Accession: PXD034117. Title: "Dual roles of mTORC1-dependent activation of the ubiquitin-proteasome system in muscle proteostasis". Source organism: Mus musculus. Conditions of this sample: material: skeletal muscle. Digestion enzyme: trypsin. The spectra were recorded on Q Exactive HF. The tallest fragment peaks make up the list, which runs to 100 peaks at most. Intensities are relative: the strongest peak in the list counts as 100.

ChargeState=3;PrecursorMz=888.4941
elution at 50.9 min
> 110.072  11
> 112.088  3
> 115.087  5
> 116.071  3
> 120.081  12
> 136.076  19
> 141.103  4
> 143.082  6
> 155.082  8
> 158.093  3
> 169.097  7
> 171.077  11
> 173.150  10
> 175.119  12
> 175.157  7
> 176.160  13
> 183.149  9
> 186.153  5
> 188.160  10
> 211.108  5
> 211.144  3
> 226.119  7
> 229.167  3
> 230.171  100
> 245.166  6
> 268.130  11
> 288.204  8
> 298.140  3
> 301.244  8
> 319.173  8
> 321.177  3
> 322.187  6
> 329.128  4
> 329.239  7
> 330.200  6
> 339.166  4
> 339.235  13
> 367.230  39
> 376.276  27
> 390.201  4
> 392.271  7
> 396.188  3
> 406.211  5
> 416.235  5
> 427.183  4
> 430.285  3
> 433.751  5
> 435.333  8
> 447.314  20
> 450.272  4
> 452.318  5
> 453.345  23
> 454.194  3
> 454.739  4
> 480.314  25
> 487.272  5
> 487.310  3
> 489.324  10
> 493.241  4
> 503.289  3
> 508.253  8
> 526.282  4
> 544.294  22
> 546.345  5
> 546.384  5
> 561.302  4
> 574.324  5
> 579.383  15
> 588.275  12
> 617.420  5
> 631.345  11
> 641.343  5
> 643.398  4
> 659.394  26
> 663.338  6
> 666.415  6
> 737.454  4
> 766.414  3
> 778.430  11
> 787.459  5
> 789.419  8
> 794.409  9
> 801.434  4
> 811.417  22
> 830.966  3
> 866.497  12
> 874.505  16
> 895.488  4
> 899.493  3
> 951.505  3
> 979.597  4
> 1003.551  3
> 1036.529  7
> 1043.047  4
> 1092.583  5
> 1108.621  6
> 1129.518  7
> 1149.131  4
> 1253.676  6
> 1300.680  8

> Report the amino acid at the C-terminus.
Lysine, symbol K.

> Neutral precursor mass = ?
Using (m/z − 1.00728) × 3, the mass is 2662.460 Da.

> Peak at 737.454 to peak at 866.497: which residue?
A difference of 129.043 is observed; it matches glutamate (E), residue mass 129.043.

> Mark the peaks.
110.072 [imm. H]; 112.088 [imm. R-NH3]; 230.171 [whole tag]; 298.140 [int PAE]; 329.128 [int PC[+57.0215]A]; 339.235 [a1]; 367.230 [b1]; 376.276 [y1]; 427.183 [int PAEE]; 430.285 [y2-NH3]; 433.751 [b6²⁺]; 447.314 [y2]; 452.318 [a2]; 480.314 [b2]; 546.384 [y3]; 579.383 [b3]; 617.420 [y4]; 666.415 [b4]; 737.454 [b5]; 766.414 [y19³⁺]; 778.430 [y12²⁺]; 830.966 [b13²⁺]; 866.497 [b6]; 874.505 [y6]; 895.488 [b14²⁺]; 899.493 [y14²⁺]; 1003.551 [y7]; 1043.047 [y17²⁺]; 1092.583 [y18²⁺]; 1108.621 [b8]; 1149.131 [y19²⁺]; 1300.680 [y10]

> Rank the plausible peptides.
[+229.1629]-HLVSAELEVRPAEEPC[+57.0215]AVAK[+229.1629]
Match confidence: very strong, 99%